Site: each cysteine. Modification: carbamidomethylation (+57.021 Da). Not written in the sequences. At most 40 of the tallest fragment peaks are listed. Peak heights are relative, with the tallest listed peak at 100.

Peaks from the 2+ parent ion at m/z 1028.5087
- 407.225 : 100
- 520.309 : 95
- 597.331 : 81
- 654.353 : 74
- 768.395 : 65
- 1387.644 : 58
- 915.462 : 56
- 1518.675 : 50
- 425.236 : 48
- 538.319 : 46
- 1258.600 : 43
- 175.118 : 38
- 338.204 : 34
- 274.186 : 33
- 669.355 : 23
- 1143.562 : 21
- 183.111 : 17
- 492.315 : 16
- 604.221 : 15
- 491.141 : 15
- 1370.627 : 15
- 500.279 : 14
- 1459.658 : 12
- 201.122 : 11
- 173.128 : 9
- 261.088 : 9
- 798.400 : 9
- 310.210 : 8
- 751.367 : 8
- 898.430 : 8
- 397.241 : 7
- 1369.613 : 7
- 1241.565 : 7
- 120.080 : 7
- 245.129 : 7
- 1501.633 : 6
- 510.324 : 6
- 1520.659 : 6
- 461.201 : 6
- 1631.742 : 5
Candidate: (-17.03)-QLLSLMEDDLFNGPPEVR
ID confidence: secure
PTMs: cyclisation to pyroglutamate on the N-terminus | Elemental formula: C91H142N22O30S | Mass error: +2.2 ppm | Backbone bonds with an ion: 13 of 17 | Precursor neutral mass: 2055.003 Da | Order taken from the database: Q1-L3, D9-L10, P15-E16
Fragment assignments: imm. F 120.080; LS-CO internal 173.128; y1 175.118; LS-H2O internal 183.111; LS internal 201.122; LM internal 245.129; ME internal 261.088; y2 274.186; a3 310.210; b3 338.204; a4 397.241; b4-H2O 407.225; b4 425.236; SLME internal 461.201; MEDD internal 491.141; y4 500.279; a5 510.324; b5-H2O 520.309; b5 538.319; y5 597.331; y6 654.353; b6 669.355; y7-NH3 751.367; y7 768.395; b7 798.400; y8-NH3 898.430; y8 915.462; y10 1143.562; y11-NH3 1241.565; y11 1258.600; y12 1387.644; b13 1459.658; y13 1518.675

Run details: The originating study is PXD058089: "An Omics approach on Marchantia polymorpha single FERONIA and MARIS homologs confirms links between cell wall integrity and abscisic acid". Sample species: Marchantia polymorpha. Sample conditions: run type: fraction series; material: thallus with rhizoids; pooled conditions: Tak-1, Tak-2, Mpfer-1, Mpmri-1; extract: strong cation exchange fractionation; fraction: SCX fraction 8. Proteolytic enzyme: trypsin. Precursors were fragmented using HCD; instrument: Q Exactive Plus.